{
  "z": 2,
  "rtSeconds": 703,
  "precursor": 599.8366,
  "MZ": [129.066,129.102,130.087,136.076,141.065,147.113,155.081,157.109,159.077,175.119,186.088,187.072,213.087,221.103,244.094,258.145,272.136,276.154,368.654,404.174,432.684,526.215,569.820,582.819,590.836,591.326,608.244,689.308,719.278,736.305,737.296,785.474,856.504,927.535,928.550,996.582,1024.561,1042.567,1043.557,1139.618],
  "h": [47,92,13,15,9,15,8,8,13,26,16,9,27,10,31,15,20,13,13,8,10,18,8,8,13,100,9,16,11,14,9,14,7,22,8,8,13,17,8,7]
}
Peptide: RDAAPGASK[Carbamidomethyl]LR (leaning, 70%)
Observed mass: 1197.659 Da
Peak labels: 157.11 = y1-H2O, 175.12 = y1, 272.14 = b2, 590.84 = prec-H2O(2+), 591.33 = prec-NH3(2+), 785.47 = y7, 856.50 = y8, 927.54 = y9, 1024.56 = b10, 1042.57 = y10

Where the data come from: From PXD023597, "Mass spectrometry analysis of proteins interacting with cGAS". The sample originates from Homo sapiens. The sample: strain: HEK293A; material: cell lysate immunoprecipitate; extract: S-protein agarose pull-down, SDS-PAGE gel slices, trypsin digest. The digest was prepared with trypsin. Setup: LTQ Orbitrap Elite, HCD.